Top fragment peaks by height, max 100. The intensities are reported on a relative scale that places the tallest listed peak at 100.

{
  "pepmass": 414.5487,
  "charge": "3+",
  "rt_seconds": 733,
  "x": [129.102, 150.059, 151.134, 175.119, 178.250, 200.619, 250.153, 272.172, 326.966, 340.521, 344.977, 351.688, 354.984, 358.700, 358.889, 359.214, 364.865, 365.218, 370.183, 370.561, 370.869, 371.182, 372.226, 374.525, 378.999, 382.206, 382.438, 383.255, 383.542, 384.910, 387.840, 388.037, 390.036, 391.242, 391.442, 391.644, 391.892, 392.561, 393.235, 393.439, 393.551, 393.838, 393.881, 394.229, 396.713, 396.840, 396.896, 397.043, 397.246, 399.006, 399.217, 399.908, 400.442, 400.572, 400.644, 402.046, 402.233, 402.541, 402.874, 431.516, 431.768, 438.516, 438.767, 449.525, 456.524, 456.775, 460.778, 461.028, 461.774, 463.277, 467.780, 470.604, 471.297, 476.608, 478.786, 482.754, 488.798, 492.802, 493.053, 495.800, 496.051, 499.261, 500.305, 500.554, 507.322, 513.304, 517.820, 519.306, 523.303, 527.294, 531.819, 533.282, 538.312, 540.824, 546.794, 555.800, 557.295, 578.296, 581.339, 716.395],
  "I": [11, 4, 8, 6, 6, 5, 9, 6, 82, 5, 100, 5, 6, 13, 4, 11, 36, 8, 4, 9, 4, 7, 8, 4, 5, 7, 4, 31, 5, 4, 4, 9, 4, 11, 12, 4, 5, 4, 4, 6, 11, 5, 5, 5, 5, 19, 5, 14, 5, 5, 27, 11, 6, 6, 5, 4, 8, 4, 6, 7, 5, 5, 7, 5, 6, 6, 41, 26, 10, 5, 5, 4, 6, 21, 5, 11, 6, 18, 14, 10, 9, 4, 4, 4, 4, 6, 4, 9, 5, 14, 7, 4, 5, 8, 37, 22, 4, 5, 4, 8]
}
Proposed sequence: HRFHGKGSGKM
Confidence: 0.85
Molecular formula: C53H84N20O13S
Error: -0.4 ppm
Explained intensity: 5%
Cleavages seen: 3 of 10
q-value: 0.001
Protein: U4/U6.U5 tri-snRNP-associated protein 1 (SART1, O43290)
Position in protein: 731-741
Order not fixed by the main ion series: H1-H4, G5-K6, G7-K10
Annotated peaks:
* 150.059 = y1
* 382.206 = b6++
* 546.794 = b10++
* 578.296 = b4

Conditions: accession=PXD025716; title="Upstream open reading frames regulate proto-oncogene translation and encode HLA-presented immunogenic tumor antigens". The sample under study is from Homo sapiens. Immunopeptidome study searching for HLA class I ligands derived from upstream open reading frames (uORFs) in malignant and benign tissues to find tumor-associated antigens. This deposit holds only benign CD34-enriched hematopoietic progenitor cells from five donors, each measured in 3 to 5 technical replicate injections. Recorded for this sample: material: CD34-enriched hematopoietic progenitor cells from mobilized blood; clinical group: benign (no hematological malignancy); extract: HLA class I peptides (W6/32 immunoaffinity); method: nano-LC-MS/MS, Orbitrap Fusion Lumos, CID, positive. Sample preparation did not include digestion with a protease. Precursor fragmentation: CID.